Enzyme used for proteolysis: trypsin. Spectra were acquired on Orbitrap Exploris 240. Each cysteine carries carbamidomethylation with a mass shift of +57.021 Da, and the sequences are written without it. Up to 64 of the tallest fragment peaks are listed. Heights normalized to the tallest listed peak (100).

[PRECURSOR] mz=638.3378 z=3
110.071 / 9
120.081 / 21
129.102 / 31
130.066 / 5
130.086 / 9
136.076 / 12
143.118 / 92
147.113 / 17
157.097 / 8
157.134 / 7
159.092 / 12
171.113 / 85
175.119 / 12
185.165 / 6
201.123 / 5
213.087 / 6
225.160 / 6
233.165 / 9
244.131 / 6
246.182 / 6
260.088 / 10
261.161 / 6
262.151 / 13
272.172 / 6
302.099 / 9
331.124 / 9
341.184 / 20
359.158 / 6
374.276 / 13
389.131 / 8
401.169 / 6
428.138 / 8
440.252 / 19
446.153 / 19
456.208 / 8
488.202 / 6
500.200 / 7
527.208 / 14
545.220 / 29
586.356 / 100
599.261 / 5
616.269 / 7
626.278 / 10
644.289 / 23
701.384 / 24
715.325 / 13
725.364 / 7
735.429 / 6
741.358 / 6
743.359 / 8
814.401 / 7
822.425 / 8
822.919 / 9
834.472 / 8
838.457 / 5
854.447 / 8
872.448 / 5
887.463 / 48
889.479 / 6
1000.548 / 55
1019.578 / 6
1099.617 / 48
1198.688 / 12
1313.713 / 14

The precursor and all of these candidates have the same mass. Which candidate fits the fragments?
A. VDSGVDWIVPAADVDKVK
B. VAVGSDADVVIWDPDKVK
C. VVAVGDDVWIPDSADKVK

Choice B, VAVGSDADVVIWDPDKVK. Ion types: b and y; matched: 4 for A, 14 for B and 4 for C.

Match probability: 99%
Fragment matches: 129.102 (y1-H2O+) | 130.086 (y1-NH3+) | 143.118 (a2+) | 147.113 (y1+) | 157.097 (internal VG) | 159.092 (W immonium) | 171.113 (b2+) | 213.087 (internal DP) | 244.131 (internal DK) | 246.182 (y2+) | 260.088 (internal GSD) | 302.099 (internal DAD) | 331.124 (internal GSDA) | 341.184 (internal PDK) | 359.158 (internal VGSD) | 374.276 (y3+) | 389.131 (internal SDAD) | 401.169 (internal DADV) | 440.252 (internal PDKV) | 456.208 (internal DPDK) | 586.356 (y5+) | 701.384 (y6+) | 715.325 (b8+) | 814.401 (b9+) | 822.425 (y15++) | 887.463 (y7+) | 1000.548 (y8+) | 1099.617 (y9+) | 1198.688 (y10+) | 1313.713 (y11+)